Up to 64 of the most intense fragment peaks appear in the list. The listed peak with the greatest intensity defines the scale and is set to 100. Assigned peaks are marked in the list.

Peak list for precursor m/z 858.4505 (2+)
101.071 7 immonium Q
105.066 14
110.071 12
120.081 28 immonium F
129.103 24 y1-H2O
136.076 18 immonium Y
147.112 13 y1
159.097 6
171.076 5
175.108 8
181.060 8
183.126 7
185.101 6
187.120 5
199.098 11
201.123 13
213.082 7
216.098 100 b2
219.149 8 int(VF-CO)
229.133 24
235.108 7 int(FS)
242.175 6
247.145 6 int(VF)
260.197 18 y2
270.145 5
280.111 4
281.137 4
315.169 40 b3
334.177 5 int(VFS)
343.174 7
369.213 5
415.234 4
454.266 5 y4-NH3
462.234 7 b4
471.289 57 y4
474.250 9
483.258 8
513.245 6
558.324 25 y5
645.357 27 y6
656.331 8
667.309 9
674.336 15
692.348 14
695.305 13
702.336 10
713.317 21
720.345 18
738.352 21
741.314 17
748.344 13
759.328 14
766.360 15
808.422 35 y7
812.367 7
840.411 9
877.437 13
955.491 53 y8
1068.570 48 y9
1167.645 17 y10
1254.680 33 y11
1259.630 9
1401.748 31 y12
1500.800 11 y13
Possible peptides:
  SQVFSVLFYSSPNLK | firm
Bond coverage: 12 of 14; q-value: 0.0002; Specificity: one end was not made by the enzyme; Order taken from the database: S1-Q2, P12-N13

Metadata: Proteins were subjected to digestion with trypsin.